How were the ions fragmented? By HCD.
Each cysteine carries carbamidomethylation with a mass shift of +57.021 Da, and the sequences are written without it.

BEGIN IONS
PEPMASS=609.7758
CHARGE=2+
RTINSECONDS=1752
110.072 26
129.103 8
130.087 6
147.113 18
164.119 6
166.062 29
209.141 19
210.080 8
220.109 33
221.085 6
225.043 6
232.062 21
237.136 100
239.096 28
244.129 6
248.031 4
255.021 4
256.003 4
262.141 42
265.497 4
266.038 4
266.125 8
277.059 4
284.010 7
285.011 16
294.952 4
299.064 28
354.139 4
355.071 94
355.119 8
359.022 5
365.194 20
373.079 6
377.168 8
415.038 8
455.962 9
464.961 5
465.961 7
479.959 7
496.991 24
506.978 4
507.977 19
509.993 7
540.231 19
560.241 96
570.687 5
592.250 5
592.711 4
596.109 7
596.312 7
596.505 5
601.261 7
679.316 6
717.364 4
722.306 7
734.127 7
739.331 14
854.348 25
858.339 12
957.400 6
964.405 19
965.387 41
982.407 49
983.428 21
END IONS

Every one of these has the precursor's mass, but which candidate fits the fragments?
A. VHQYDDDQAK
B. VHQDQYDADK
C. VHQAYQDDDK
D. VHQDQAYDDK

D, VHQDQAYDDK. Matched b and y fragment ions: 6 for A, 9 for B, 9 for C and 12 for D.

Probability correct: 99%
Assigned peaks: y(1) 147.113; y(2) 262.141; y(3) 377.168; y(4) 540.231; y(6) 739.331; y(7) 854.348; y(8) 982.407; y(9)²⁺ 560.241; b(2) 237.136; b(3) 365.194; b(6) 679.316; b(8) 957.400; y(1)-H2O 129.103; y(1)-NH3 130.087; y(2)-H2O 244.129; y(6)-NH3 722.306; y(8)-H2O 964.405; y(8)-NH3 965.387; a(2) 209.141; prec-NH3²⁺ 601.261; HQ internal 266.125; Imm-H 110.072